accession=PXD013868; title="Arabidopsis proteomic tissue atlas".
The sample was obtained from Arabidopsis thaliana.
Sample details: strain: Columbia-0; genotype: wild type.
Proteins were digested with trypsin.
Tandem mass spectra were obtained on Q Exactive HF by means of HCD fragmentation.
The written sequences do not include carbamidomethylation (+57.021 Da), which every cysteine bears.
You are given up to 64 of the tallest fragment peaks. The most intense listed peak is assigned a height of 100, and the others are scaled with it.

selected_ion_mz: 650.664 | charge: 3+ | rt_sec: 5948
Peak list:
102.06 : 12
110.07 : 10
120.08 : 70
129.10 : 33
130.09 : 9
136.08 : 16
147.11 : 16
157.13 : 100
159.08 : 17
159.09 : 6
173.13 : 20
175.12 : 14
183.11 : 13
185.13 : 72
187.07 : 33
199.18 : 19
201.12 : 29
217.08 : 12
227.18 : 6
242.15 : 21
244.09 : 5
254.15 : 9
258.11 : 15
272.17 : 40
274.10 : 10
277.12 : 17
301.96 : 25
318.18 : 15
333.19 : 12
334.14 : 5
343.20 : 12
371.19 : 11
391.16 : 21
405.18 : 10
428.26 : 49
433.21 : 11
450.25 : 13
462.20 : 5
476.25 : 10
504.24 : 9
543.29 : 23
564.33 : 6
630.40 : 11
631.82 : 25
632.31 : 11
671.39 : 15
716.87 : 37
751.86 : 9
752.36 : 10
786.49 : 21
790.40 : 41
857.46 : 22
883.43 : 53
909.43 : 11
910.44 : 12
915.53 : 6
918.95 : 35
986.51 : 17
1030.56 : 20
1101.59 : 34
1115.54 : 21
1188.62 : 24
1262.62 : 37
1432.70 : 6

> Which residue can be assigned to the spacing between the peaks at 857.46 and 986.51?
They sit 129.05 apart, and that matches glutamate (E) (residue mass 129.04).

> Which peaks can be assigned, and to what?
mz,ion
175.12,y_1
272.17,y_2
428.26,y_4
543.29,y_5
671.39,y_6
857.46,y_7
986.51,y_8
1115.54,y_9
1262.62,y_10
631.82,y_10^2
716.87,y_12^2
790.40,y_13^2
883.43,y_15^2
918.95,y_16^2
185.13,b_2
242.15,b_3
371.19,b_4
910.44,y_16-NH3^2
157.13,a_2
343.20,a_4
159.08,int. GE-CO
187.07,int. GE
254.15,int. GVP
258.11,int. AGE
277.12,int. EF
318.18,int. FGI
334.14,int. GEF
391.16,int. GEFG
405.18,int. AGEF
102.06,imm. E
120.08,imm. F
159.09,imm. W

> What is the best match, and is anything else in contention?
{"IAGEFGIFEEWKDGVPR": "99%"}

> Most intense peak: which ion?
m/z 157.13 represents a_2, namely the first 2 residues (IA), charge 1+, minus CO.

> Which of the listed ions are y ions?
y1, y2, y4, y5, y6, y7, y8, y9, y10, y12, y13, y15 and y16.

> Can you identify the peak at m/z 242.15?
m/z 242.15: b_3, the first 3 residues (IAG), charge 1+.